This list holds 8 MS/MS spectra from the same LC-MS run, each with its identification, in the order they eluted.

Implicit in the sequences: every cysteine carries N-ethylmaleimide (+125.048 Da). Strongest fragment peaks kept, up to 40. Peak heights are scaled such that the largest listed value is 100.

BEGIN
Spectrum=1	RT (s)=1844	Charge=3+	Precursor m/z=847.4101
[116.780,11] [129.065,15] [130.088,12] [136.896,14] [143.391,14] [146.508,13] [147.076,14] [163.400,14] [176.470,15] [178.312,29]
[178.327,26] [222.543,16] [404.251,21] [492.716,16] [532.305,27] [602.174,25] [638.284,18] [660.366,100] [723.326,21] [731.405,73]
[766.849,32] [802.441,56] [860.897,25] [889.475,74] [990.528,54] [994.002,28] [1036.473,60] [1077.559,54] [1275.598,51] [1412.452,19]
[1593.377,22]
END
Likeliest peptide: SSTDYTGRPAPAASTSTSAAGAGAGTVK
Confidence in the match: probable
Competing matches: -
Elemental formula: C104H170N32O42
Neutral mass: 2539.208 Da
Fragment annotation: 129.07 AG internal, 130.09 y1-NH3, 147.08 a2, 404.25 y4, 532.31 y6, 660.37 y8, 723.33 b15-H2O++, 731.41 y9, 766.85 b16-H2O++, 802.44 y10, 860.90 b18-H2O++, 889.48 y11, 990.53 y12, 994.00 y23++, 1036.47 b10, 1077.56 y13, 1275.60 b13

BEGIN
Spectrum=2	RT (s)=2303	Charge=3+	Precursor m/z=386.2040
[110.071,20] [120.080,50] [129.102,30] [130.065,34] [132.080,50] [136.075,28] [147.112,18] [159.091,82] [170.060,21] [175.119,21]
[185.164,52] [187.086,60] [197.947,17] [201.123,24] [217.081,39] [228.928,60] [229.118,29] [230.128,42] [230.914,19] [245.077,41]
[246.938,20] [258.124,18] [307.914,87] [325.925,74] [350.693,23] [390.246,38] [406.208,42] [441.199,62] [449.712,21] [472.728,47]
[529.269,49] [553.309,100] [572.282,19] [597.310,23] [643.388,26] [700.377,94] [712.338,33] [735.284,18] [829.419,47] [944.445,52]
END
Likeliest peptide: VLDEFYSRK
Confidence in the match: secure
Competing matches: -
Elemental formula: C53H81N13O16
Neutral mass: 1155.590 Da
Fragment annotation: 120.08 imm. F, 129.10 y1-H2O, 136.08 imm. Y, 147.11 y1, 185.16 a2, 350.69 y5++, 390.25 y3, 406.21 y6-H2O++, 472.73 y7++, 529.27 y8++, 553.31 y4, 700.38 y5, 829.42 y6, 944.45 y7

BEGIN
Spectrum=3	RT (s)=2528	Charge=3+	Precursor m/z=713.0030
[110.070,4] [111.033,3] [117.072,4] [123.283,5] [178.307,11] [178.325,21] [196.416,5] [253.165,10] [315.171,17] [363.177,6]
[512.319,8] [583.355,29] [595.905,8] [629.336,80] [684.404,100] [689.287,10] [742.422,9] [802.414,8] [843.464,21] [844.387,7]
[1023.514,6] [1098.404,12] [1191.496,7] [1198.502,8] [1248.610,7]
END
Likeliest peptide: GMSEEPQHSDPVTIPTAANR
Confidence in the match: probable
Competing matches: -
Elemental formula: C88H141N27O33S
Neutral mass: 2135.987 Da
Fragment annotation: 110.07 imm. H, 315.17 y6++, 363.18 PQH internal, 629.34 y6, 689.29 b13-H2O++, 742.42 y7, 802.41 y15++, 843.46 y8, 1098.40 b10

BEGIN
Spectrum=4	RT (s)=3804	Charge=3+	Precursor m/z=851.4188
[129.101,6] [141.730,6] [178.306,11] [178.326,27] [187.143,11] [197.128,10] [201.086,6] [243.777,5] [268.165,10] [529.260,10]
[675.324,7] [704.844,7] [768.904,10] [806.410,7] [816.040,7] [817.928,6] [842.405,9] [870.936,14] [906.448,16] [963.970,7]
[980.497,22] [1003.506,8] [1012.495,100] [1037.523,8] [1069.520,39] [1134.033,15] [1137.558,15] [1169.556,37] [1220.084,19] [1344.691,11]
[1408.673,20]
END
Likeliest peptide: ITAENPDAGFKPSM[Oxidation]GTLQELNFR
Confidence in the match: secure
Competing matches: -
Elemental formula: C111H174N30O37S
Neutral mass: 2551.235 Da
Fragment annotation: 187.14 a2, 197.13 b2-H2O, 201.09 AE internal, 268.17 b3-H2O, 529.26 b5, 704.84 y12++, 768.90 y13++, 806.41 y6, 870.94 y15++, 906.45 y16++, 963.97 y17++, 980.50 y18-CH4SO++, 1003.51 y8-NH3, 1012.50 y18++, 1037.52 y19-CH4SO++, 1069.52 y19++, 1134.03 y20++, 1137.56 y21-CH4SO++, 1169.56 y21++, 1220.08 y22++, 1344.69 y12-CH4SO, 1408.67 y12

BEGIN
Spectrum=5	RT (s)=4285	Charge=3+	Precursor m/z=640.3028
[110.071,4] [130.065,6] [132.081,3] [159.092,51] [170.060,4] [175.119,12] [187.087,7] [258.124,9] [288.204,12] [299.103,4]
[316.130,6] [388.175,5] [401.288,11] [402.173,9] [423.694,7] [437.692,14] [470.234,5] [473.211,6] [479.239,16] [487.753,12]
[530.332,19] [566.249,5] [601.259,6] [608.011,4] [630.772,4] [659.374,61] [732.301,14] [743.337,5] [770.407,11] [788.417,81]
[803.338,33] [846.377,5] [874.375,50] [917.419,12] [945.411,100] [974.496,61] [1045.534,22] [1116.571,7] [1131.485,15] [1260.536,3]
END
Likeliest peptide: AERDEMAAAWEEEILR
Confidence in the match: secure
Competing matches: -
Elemental formula: C81H127N23O29S
Neutral mass: 1917.887 Da
Fragment annotation: 159.09 imm. W, 175.12 y1, 258.12 AW internal, 288.20 y2, 316.13 WE internal, 401.29 y3, 402.17 b7++, 437.69 b8++, 473.21 b9++, 479.24 y7-NH3++, 487.75 y7++, 530.33 y4, 566.25 b10++, 601.26 b5, 630.77 b11++, 659.37 y5, 732.30 b6, 770.41 y6-H2O, 788.42 y6, 803.34 b7, 846.38 a8, 874.38 b8, 917.42 a9, 945.41 b9, 974.50 y7, 1045.53 y8, 1116.57 y9, 1131.49 b10, 1260.54 b11

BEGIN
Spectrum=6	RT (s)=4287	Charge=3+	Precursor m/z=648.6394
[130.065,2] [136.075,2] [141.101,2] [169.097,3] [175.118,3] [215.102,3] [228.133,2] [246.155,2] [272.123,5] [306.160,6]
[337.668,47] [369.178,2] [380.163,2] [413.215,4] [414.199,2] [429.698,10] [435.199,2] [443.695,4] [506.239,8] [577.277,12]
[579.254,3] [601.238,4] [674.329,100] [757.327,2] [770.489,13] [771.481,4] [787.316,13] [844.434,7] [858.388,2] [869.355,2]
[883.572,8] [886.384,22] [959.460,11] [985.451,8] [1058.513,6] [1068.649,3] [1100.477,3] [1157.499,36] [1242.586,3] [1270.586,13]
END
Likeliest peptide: DYAHNWVVDGLPAAEMR
Confidence in the match: secure
Competing matches: -
Elemental formula: C86H126N24O26S
Neutral mass: 1942.896 Da
Fragment annotation: 136.08 imm. Y, 141.10 PA-CO internal, 169.10 PA internal, 175.12 y1, 215.10 VD internal, 272.12 VDG internal, 306.16 y2, 337.67 y6++, 369.18 PAAE internal, 435.20 y3, 443.70 b7++, 506.24 y4, 577.28 y5, 579.25 b10++, 601.24 b5, 674.33 y6, 787.32 b6, 844.43 y8, 858.39 a7, 869.36 b7-NH3, 886.38 b7, 959.46 y9, 985.45 b8, 1100.48 b9, 1157.50 b10, 1242.59 a11, 1270.59 b11

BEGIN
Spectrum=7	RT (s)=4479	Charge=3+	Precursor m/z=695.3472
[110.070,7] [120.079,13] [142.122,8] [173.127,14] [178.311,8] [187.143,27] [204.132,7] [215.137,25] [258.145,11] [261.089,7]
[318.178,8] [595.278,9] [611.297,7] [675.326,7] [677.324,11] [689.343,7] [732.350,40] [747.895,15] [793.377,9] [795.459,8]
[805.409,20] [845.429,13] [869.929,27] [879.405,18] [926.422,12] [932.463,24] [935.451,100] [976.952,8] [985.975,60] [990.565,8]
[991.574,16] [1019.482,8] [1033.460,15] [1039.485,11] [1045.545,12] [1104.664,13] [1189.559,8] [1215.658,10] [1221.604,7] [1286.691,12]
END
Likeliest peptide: LTMEDAHAGILSLGDELNGK
Confidence in the match: secure
Competing matches: -
Elemental formula: C88H146N24O32S
Neutral mass: 2083.020 Da
Fragment annotation: 110.07 imm. H, 187.14 a2, 204.13 y2, 215.14 b2, 258.15 SLG internal, 261.09 ME internal, 318.18 y3, 611.30 b12-H2O++, 675.33 y6, 689.34 p-H2O+++, 732.35 y7, 747.90 y15++, 805.41 y16++, 845.43 y8, 869.93 y17++, 932.46 y9, 935.45 y18++, 985.98 y19++, 1039.49 b10, 1045.55 y10, 1215.66 y12, 1221.60 b12-H2O, 1286.69 y13

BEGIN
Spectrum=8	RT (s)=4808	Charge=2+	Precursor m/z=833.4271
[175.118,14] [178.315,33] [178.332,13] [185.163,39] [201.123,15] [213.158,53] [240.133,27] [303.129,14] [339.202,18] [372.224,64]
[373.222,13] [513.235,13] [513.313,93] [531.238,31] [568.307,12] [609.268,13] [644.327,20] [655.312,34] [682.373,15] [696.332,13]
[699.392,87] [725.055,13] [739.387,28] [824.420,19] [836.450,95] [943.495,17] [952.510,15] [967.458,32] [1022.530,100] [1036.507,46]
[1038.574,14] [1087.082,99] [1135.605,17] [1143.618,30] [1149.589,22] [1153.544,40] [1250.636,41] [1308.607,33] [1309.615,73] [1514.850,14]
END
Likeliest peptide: STNLDIWHWPQLR
Confidence in the match: secure
Competing matches: -
Elemental formula: C77H112N22O20
Neutral mass: 1664.840 Da
Fragment annotation: 175.12 y1, 303.13 b3, 339.20 PQL internal, 513.24 b5-H2O, 513.31 y4, 531.24 b5, 568.31 y8++, 644.33 b6, 682.37 y10++, 699.39 y5, 739.39 y11++, 824.42 p-H2O++, 836.45 y6, 967.46 b8, 1022.53 y7, 1135.61 y8, 1153.54 b9, 1250.64 y9

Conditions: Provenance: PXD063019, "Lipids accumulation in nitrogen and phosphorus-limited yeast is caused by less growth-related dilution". Organisms in this study: Yarrowia lipolytica and Rhodotorula toruloides. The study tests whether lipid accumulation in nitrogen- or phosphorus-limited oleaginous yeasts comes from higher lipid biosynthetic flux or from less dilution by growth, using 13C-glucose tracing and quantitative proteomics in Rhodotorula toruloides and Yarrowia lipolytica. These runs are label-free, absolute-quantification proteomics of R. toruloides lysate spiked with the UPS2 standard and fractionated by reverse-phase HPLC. The enzyme used for digestion was trypsin. The technique used to fragment the peptides was HCD.